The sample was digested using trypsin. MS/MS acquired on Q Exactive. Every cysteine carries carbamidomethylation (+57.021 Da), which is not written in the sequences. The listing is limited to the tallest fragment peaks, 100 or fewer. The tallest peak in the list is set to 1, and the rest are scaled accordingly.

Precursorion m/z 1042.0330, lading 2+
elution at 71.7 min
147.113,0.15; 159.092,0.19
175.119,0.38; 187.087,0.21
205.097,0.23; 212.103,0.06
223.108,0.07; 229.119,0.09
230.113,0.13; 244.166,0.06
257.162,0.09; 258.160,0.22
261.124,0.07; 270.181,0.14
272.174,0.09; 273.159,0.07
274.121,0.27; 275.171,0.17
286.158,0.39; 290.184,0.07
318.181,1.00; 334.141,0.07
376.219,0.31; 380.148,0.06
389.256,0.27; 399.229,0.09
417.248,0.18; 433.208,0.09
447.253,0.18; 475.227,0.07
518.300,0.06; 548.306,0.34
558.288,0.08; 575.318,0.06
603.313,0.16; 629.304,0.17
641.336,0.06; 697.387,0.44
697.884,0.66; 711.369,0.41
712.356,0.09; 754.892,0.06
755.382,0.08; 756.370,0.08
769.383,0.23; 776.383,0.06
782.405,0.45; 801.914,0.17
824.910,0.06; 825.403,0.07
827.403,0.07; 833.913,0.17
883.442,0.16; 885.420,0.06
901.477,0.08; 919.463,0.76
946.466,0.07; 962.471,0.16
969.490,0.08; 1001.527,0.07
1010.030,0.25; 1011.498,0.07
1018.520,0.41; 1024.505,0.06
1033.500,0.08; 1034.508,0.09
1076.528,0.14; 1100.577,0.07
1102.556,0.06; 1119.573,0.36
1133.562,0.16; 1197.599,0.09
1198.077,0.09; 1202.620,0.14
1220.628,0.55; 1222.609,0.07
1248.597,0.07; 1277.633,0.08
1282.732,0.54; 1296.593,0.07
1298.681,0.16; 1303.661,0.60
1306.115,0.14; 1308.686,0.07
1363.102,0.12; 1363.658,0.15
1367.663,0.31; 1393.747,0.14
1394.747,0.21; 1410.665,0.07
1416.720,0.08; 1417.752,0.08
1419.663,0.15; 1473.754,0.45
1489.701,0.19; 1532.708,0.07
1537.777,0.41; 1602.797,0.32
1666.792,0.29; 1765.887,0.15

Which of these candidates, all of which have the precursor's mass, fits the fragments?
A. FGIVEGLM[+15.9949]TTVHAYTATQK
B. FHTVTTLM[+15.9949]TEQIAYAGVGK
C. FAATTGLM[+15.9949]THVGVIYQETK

A fits best.

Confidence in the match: very strong
Peak assignments: y1 147.113 | b2-18 187.087 | b2 205.097 | TQ-18 internal 212.103 | VE internal 229.119 | TQ internal 230.113 | y2-18 257.162 | GIV internal 270.181 | y2 275.171 | a3 290.184 | b3 318.181 | y3 376.219 | a4 389.256 | b4 417.248 | y4 447.253 | y5 548.306 | a6 575.318 | b6 603.313 | y6 711.369 | y14^2 769.383 | y7 782.405 | y15-64^2 801.914 | y15-18^2 824.910 | y15-17^2 825.403 | y15^2 833.913 | y16^2 883.442 | y8 919.463 | b9-18 946.466 | b10-64 1001.527 | precursor-64^2 1010.030 | y9 1018.520 | y10-17 1102.556 | y10 1119.573 | y11-18 1202.620 | y11 1220.628 | y12-64 1303.661 | b13-64 1308.686 | y12 1367.663 | y14 1537.777 | y15 1666.792 | y16 1765.887